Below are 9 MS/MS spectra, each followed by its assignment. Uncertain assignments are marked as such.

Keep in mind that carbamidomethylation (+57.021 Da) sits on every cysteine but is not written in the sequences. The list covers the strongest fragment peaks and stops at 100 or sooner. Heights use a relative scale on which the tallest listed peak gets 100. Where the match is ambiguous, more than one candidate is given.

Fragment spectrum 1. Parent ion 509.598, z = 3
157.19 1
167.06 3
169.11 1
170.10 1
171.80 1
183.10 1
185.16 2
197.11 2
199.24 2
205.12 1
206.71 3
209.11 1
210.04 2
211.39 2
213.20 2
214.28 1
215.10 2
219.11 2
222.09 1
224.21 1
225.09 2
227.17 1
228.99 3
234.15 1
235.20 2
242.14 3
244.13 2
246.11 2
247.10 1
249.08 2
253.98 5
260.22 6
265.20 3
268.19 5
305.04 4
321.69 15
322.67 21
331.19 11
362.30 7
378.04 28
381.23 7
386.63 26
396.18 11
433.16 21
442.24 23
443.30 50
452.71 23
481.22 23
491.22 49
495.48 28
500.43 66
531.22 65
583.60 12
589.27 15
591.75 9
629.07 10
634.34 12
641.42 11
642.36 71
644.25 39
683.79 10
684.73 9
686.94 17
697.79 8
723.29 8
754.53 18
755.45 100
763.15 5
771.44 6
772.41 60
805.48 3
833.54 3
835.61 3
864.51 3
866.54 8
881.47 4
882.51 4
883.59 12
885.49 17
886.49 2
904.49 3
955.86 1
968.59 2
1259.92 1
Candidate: ICDAAIQLMENIK(+8.01), 0.85
Formula: C58[13C]6H111N15[15N]2O21S2; Bonds covered: 6 of 12; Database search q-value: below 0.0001; Protein's organism: Staphylococcus aureus
Ions assigned:
246.11 a2
268.19 y2
321.69 y5^2
322.67 b6^2
378.04 y6^2 or b7-H2O^2
386.63 b7^2
442.24 y7^2 or b4-H2O
443.30 b8^2
531.22 b5
642.36 y5
644.25 b6
686.94 b12^2
755.45 y6
772.41 b7
866.54 y7-NH3
883.59 y7
885.49 b8
886.49 b8+i

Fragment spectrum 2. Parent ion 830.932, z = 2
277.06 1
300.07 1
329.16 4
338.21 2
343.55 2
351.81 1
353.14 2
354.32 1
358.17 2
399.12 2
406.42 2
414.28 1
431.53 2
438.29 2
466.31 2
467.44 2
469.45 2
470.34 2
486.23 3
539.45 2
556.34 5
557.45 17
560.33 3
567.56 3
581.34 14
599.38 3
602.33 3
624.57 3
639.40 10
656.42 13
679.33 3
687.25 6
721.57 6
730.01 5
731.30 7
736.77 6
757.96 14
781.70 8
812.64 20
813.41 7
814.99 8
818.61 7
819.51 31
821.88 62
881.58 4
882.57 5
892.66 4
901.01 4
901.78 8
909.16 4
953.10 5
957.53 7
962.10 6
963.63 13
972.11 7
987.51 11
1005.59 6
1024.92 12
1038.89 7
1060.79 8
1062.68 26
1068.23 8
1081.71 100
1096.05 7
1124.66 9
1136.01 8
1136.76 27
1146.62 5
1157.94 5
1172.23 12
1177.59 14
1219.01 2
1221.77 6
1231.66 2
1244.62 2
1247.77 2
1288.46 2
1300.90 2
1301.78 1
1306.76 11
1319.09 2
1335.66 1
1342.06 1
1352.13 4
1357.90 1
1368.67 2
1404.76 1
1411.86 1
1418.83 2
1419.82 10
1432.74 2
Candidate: QLLEDGWYVSALTR(+10.01), 0.99
Formula: C69[13C]6H115N15[15N]4O23; Bonds covered: 7 of 13; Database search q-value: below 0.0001; Protein's organism: Staphylococcus aureus
Ions assigned:
467.44 b4-NH3
470.34 y4
539.45 y5-H2O
557.45 y5
581.34 b5-H2O
599.38 b5
639.40 b6-NH3
656.42 b6 or y6
757.96 y13-H2O^2
819.51 y7
821.88 parent-H2O^2
987.51 b8-H2O
1062.68 y9
1177.59 y10
1306.76 y11
1419.82 y12

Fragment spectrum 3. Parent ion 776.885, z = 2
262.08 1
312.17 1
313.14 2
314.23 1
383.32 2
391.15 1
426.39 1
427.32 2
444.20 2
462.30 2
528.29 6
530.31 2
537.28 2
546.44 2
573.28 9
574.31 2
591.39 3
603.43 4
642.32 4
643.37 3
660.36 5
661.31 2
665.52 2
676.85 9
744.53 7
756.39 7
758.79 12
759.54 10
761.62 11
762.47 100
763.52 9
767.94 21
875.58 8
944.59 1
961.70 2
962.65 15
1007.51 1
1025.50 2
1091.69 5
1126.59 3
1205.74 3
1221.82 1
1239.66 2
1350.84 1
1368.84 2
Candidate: EAFNESIPHTIER(+10.01), 0.50; EAFNESIPHTLER(+10.01), 0.50
These differ only by I and L, which have the same mass.
Ions assigned, assuming the first:
427.32 y3
444.20 b4-H2O
462.30 b4
528.29 y4
573.28 b5-H2O
591.39 b5
603.43 y10^2
660.36 b6-H2O
665.52 y5
676.85 y11^2
744.53 y6-H2O
762.47 y6
763.52 y6+i
767.94 parent-H2O^2
875.58 y7
944.59 y8-H2O
962.65 y8
1007.51 b9-H2O
1025.50 b9
1091.69 y9
1126.59 b10
1205.74 y10
1239.66 b11
1368.84 b12

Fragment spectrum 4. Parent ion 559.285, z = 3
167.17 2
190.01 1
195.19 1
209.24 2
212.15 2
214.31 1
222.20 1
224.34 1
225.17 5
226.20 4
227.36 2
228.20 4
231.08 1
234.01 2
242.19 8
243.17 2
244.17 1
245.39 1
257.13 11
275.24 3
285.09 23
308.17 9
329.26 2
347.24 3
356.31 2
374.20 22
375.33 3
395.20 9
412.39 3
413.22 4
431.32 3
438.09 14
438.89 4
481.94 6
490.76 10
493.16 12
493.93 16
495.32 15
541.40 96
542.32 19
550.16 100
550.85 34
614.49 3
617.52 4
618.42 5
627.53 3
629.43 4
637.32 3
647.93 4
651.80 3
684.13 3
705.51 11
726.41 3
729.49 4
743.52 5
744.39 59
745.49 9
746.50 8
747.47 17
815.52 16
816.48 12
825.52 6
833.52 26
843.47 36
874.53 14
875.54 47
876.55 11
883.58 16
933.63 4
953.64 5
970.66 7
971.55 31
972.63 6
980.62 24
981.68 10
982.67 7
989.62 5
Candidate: ALGNPEMSNK(+8.01)NAQASK(+8.01), 0.25
Ions assigned:
356.31 b4
495.32 y5-NH3
618.42 b12^2
744.39 y7-H2O
745.49 y7-H2O+i

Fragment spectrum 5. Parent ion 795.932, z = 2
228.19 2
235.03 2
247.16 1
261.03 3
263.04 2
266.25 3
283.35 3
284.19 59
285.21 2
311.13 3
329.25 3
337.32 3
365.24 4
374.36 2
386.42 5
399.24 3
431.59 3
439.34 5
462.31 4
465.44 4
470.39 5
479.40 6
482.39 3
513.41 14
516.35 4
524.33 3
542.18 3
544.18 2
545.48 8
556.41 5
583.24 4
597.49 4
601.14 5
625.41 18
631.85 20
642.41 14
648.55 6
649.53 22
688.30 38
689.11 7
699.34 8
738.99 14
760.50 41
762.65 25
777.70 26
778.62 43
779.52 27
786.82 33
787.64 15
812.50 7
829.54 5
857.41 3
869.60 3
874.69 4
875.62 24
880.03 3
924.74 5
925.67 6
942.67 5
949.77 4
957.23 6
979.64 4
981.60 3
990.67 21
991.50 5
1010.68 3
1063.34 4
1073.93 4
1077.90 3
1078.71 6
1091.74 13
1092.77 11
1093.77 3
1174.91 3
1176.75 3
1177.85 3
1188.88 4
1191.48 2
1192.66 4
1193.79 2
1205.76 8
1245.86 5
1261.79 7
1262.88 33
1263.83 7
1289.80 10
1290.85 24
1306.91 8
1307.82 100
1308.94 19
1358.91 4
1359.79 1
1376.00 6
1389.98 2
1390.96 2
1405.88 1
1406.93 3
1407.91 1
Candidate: NTLGNTDIIK(+8.01)NDVR(+10.01), 0.99
Formula: C53[13C]12H113N15[15N]6O24; Bonds covered: 13 of 13; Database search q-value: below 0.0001; Protein's organism: Staphylococcus aureus
Ions assigned:
284.19 y2
329.25 b3
386.42 b4
399.24 y3
482.39 b5-H2O
513.41 y4
631.85 y11^2
649.53 y5
688.30 y12^2
699.34 b7-NH3
738.99 y13^2
762.65 y6
786.82 parent-H2O^2
812.50 b8-NH3
829.54 b8
875.62 y7
925.67 b9-NH3
942.67 b9
990.67 y8
991.50 y8+i
1078.71 b10
1091.74 y9
1092.77 y9+i
1205.76 y10
1245.86 y11-NH3
1262.88 y11
1263.83 y11+i
1289.80 b12-H2O
1290.85 b12-NH3
1307.82 b12
1308.94 b12+i
1358.91 y12-NH3
1359.79 y12-NH3+i
1376.00 y12
1406.93 b13
1407.91 b13+i

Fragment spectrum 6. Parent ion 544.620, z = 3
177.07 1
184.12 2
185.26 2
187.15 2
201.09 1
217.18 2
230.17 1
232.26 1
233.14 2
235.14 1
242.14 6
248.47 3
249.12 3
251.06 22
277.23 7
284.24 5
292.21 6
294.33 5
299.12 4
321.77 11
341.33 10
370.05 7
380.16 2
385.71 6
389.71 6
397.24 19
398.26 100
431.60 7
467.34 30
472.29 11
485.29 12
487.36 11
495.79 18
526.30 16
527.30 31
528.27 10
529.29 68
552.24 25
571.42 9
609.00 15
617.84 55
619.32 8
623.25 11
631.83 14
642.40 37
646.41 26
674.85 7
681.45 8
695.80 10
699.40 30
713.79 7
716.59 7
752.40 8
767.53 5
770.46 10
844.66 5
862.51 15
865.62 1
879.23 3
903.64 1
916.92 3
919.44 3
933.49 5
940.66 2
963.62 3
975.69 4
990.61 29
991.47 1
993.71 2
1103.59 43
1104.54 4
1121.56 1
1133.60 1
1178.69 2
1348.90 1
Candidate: GALQDTIYQLMGGVR(+10.01), 0.99
Formula: C64[13C]6H116N16[15N]4O22S; Bonds covered: 12 of 14; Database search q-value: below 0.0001; Protein's organism: Staphylococcus aureus
Ions assigned:
185.26 y1
242.14 b3
284.24 y2
321.77 y6^2
341.33 y3
380.16 y4-H2O
385.71 y7^2
398.26 y4
467.34 y8^2
485.29 b5
495.79 b9^2
529.29 y5
552.24 b10^2
609.00 b11-H2O^2
617.84 b11^2
631.83 y11^2
642.40 y6
646.41 b12^2
674.85 b13^2
681.45 b7-H2O
695.80 y12^2
699.40 b7
752.40 y13^2
770.46 y7
862.51 b8
933.49 y8
990.61 b9
991.47 b9+i
1103.59 b10
1104.54 b10+i

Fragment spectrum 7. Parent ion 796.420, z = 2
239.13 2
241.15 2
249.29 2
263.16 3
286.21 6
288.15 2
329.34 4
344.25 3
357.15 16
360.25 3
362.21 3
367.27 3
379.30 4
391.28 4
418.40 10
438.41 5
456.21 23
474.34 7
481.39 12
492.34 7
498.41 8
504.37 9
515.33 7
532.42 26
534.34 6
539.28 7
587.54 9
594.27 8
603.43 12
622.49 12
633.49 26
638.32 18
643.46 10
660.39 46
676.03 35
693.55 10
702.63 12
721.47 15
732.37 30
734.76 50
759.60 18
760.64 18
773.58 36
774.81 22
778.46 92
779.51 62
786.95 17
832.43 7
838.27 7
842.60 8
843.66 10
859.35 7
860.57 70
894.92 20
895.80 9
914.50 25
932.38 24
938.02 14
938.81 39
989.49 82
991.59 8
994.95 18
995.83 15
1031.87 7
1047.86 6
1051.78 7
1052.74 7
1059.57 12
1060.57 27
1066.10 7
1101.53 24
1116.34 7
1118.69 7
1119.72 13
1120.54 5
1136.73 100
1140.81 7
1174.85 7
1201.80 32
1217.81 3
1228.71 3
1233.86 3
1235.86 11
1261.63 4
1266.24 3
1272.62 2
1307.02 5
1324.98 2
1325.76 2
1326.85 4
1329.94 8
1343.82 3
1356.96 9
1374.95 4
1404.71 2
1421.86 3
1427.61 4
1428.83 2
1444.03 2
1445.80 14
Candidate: AVDAVFESIQNSLAK, 0.99
Formula: C70H114N18O24; Bonds covered: 12 of 14; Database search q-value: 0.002; Protein's organism: Staphylococcus aureus
Ions assigned:
286.21 b3
329.34 a4
357.15 b4
418.40 y4
438.41 b5-H2O
456.21 b5
515.33 y5-NH3
532.42 y5
603.43 b6
643.46 y6-NH3
660.39 y6
702.63 y13-H2O^2
732.37 b7
773.58 y7
842.60 y8-H2O
860.57 y8
914.50 b9-H2O
932.38 b9
989.49 y9
1060.57 b10
1118.69 y10-H2O
1136.73 y10
1217.81 y11-H2O
1235.86 y11
1261.63 b12
1404.71 y13-NH3
1421.86 y13
1427.61 b14-H2O
1445.80 b14

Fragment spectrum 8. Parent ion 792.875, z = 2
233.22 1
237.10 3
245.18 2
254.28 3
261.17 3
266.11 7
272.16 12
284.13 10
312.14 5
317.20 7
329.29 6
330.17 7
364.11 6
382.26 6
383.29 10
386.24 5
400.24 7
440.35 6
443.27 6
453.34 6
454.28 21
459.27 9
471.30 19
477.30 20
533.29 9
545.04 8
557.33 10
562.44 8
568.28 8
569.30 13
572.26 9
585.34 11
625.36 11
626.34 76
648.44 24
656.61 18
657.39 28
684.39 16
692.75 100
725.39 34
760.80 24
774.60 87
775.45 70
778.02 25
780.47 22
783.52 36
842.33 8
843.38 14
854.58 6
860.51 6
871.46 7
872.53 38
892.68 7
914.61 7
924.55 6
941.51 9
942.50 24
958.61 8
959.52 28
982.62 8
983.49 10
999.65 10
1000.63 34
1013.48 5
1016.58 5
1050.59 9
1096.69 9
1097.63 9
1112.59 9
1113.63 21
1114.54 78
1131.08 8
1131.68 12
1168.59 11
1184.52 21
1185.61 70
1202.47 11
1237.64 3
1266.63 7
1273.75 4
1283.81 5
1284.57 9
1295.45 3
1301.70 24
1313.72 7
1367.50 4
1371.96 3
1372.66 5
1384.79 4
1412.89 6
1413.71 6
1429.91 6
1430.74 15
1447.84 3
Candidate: AEAQANQM(+15.99)VGDAVEK(+8.01), 0.99
Formula: C57[13C]6H105N17[15N]2O26S; Bonds covered: 13 of 14; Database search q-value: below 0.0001; Protein's organism: Staphylococcus aureus
Ions assigned:
254.28 b3-H2O
272.16 b3
284.13 y2
382.26 b4-H2O
383.29 y3
400.24 b4
443.27 a5
453.34 b5-H2O
454.28 b5-NH3 or y4
471.30 b5
557.33 a6
568.28 b6-NH3
569.30 y5
585.34 b6
626.34 y6
648.44 y12-H2O^2
657.39 y12^2
692.75 y13^2
725.39 y7
783.52 parent-H2O^2
842.33 b8-H2O
843.38 b8-NH3
854.58 y8-H2O
860.51 b8
872.53 y8
941.51 b9-H2O
942.50 b9-NH3
959.52 b9
982.62 y9-H2O
983.49 y9-NH3
1000.63 y9
1016.58 b10
1097.63 y10-NH3
1114.54 y10
1131.68 b11
1168.59 y11-NH3
1184.52 b12-H2O
1185.61 y11
1202.47 b12
1284.57 b13-NH3
1301.70 b13
1313.72 y12
1384.79 y13
1413.71 b14-NH3
1430.74 b14

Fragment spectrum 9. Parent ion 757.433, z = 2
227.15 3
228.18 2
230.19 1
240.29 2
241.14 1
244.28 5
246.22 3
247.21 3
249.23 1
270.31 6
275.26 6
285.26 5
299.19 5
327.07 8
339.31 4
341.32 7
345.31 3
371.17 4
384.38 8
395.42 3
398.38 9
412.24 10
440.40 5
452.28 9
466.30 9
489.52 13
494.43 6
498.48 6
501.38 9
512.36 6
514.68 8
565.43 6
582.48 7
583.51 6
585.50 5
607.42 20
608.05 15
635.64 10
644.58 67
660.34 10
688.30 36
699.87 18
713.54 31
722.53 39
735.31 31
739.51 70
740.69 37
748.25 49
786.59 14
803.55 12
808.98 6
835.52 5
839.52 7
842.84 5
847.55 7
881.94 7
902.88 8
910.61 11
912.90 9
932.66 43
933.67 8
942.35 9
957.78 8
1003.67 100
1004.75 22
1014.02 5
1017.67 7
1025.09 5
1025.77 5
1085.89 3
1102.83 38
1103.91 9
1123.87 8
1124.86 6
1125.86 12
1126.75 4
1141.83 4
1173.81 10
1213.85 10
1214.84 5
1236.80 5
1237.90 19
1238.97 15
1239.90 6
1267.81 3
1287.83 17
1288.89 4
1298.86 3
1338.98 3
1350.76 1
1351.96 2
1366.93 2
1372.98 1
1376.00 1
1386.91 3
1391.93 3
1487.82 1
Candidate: LINAVAEQADLTKK, 0.99
Formula: C66H116N18O22; Bonds covered: 10 of 13; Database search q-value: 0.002; Protein's organism: Staphylococcus aureus
Ions assigned:
275.26 y2
341.32 b3
384.38 a4
395.42 b4-NH3
412.24 b4
489.52 y4
494.43 b5-NH3
565.43 b6-NH3
582.48 b6
635.64 y12-H2O^2
644.58 y12^2
748.25 parent-H2O^2
786.59 y7-NH3
803.55 y7
839.52 b8
910.61 b9
932.66 y8
933.67 y8+i
1003.67 y9
1004.75 y9+i
1025.77 b10
1102.83 y10
1103.91 y10+i
1173.81 y11
1287.83 y12
1288.89 y12+i

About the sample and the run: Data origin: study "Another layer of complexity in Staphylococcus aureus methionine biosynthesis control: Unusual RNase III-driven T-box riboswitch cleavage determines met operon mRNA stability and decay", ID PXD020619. The sample is from Staphylococcus aureus subsp. aureus str. Newman. Proteins were digested with trypsin. MS2 resolution: low (0.5 m/z tolerance).